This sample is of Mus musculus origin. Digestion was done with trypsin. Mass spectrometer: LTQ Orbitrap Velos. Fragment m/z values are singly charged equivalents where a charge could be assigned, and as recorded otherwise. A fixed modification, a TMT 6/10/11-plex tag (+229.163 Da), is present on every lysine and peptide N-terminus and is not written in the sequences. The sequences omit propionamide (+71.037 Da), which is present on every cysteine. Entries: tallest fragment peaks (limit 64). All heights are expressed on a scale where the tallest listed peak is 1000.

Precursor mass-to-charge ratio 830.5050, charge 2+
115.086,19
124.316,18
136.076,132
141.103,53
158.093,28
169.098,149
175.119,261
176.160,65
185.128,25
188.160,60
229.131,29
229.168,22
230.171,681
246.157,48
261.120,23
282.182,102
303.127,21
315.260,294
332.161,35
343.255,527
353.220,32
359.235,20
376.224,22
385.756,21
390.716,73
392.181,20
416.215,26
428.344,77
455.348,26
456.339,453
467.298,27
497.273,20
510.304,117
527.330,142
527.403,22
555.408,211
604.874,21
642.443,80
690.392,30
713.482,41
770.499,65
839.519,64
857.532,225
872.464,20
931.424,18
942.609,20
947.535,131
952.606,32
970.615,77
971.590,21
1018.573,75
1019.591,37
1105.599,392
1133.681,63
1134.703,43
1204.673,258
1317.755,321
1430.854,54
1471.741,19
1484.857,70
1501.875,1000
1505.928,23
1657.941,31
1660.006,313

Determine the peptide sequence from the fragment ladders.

Precursor (2+) at m/z 830.5050: neutral mass 1658.995 Da.

The y-ion series, read from the C-terminus, with a start of 19.018 (water plus a proton):
y1 175.119: +156.101 = R
y2 246.157: +71.038 = A
y(n) 527.330: +281.173 = unidentified residues
y(n) 690.392: +163.062 = Y
y(n) 947.535: +257.143 = a gap that fits R + T (order open)
y(n) 1018.573: +71.038 = A
y(n) 1105.599: +87.026 = S
y(n) 1204.673: +99.074 = V
y(n) 1317.755: +113.082 = L/I
Step from the final y ion to the whole peptide (MH+): 342.25 = L/I with the terminal +229.16

The b series is read from the N-terminus and starts from a proton (1.007):
b1 343.255: +342.248 = L/I with the terminal +229.16
b2 456.339: +113.084 = L/I
b3 555.408: +99.069 = V
b4 642.443: +87.035 = S
b5 713.482: +71.039 = A
b6 770.499: +57.017 = G
b7 857.532: +87.033 = S
b8 970.615: +113.083 = L/I
b9 1133.681: +163.066 = Y

Sequence with mass gaps: LLVSAGSLY[281.173]AR. Any L could be I.

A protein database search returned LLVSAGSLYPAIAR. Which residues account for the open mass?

281.173 Da is PAI, whose residues add up to 281.174.
Peptide mass: 1658.992 Da (calculated).

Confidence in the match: 0.99
What each peak is: 230.171 -> whole tag, 343.255 -> b1, 456.339 -> b2, 1105.599 -> y11, 1317.755 -> y13, 1660.006 -> parent, 315.260 -> a1, 175.119 -> y1, 1204.673 -> y12, 857.532 -> b7, 555.408 -> b3, 169.098 -> internal PA, 527.330 -> y5, 136.076 -> Imm-Y, 947.535 -> y9, 510.304 -> y5-17, 282.182 -> internal PAI, 642.443 -> b4, 970.615 -> b8, 428.344 -> a2, 1018.573 -> y10, 770.499 -> b6, 839.519 -> b7-18, 1133.681 -> b9, 141.103 -> internal PA-28, 246.157 -> y2, 713.482 -> b5, 332.161 -> internal YPA, 353.220 -> internal PAIA, 952.606 -> b8-18, 690.392 -> y6, 229.131 -> y2-17, 158.093 -> y1-17, 185.128 -> internal AI